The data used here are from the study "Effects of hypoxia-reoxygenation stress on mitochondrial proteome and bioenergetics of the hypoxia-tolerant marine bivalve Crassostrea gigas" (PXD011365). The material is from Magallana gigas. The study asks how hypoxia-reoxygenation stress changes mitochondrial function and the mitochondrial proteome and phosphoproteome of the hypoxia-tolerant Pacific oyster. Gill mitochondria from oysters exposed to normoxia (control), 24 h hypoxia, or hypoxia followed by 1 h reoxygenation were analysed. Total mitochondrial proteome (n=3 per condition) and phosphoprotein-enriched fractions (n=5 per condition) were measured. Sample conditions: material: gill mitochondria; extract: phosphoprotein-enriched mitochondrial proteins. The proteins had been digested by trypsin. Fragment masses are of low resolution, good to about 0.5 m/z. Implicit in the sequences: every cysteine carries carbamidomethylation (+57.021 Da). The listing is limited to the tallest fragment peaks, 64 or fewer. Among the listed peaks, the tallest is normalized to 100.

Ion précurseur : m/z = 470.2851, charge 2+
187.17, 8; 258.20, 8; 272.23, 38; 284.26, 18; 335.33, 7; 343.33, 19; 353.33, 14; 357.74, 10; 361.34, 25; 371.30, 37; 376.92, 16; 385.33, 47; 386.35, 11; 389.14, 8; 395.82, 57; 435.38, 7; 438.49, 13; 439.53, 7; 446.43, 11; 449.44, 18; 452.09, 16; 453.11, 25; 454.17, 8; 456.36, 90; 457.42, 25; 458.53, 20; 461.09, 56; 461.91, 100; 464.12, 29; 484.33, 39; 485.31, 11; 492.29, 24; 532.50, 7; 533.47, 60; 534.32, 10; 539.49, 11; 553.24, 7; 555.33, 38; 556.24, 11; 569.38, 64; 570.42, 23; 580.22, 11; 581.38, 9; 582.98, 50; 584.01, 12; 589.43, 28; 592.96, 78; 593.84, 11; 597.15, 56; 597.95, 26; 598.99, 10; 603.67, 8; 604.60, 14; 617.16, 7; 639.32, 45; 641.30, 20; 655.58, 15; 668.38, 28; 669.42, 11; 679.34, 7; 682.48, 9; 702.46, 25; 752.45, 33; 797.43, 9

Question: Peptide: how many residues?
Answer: Its length is 9 residues.

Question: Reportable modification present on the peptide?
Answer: No modification to report.

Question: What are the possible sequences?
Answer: {"AADIIAIPR": 0.99}

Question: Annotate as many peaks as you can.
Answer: y2 272.23 | y3 385.33 | y4 456.36 | y5 569.38 | y6 682.48 | y7 797.43 | b3 258.20 | b4 371.30 | b5 484.33 | b6 555.33 | b7 668.38 | b4-18 353.33 | precursor-18^2 461.09 | y3 isotope 386.35 | y4 isotope 457.42 | b5 isotope 485.31 | b6 isotope 556.24 | y5 isotope 570.42 | b7 isotope 669.42

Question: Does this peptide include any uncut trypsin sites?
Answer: It has none.

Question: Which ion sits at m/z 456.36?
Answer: Ion: y4. m/z: 456.36. Corresponds to the last 4 residues (AIPR), charge 1+.

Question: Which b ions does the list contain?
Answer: b3, b4, b5, b6 and b7.

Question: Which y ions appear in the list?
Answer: y2, y3, y4, y5, y6 and y7.